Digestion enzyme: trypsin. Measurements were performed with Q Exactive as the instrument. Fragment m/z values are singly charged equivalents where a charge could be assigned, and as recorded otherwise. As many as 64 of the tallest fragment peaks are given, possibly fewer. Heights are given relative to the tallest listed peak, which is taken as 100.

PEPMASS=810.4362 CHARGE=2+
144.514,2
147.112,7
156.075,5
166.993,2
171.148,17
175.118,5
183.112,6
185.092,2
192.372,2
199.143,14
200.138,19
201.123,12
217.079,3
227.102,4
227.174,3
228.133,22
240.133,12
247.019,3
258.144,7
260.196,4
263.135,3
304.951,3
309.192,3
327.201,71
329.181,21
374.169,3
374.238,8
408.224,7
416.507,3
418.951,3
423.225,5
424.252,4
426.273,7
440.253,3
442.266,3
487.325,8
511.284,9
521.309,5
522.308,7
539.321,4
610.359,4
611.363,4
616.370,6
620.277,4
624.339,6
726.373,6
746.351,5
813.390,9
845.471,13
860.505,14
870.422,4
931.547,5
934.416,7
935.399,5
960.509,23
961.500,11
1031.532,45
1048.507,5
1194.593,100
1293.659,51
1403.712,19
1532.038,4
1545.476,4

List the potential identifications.
VVQVYADTQEINLK
P(correct): 0.99
Close rivals: none in contention

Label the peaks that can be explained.
147.112 y1+, 171.148 a2+, 199.143 b2+, 200.138 internal-VQ-CO, 217.079 internal-DT, 228.133 internal-VQ, 260.196 y2+, 309.192 b3-H2O+, 327.201 b3+, 374.238 y3+, 426.273 b4+, 487.325 y4+, 616.370 y5+, 845.471 y7+, 960.509 y8+, 1031.532 y9+, 1194.593 y10+, 1293.659 y11+, 1403.712 y12-H2O+

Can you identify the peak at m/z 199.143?
The ion at m/z 199.143 is b2+, corresponding to the first 2 residues (VV), charge 1+.

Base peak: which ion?
m/z 1194.593: y10+, the last 10 residues (YADTQEINLK), charge 1+.

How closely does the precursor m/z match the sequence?
m/z calculated: 810.4356. Resulting error: +0.7 ppm.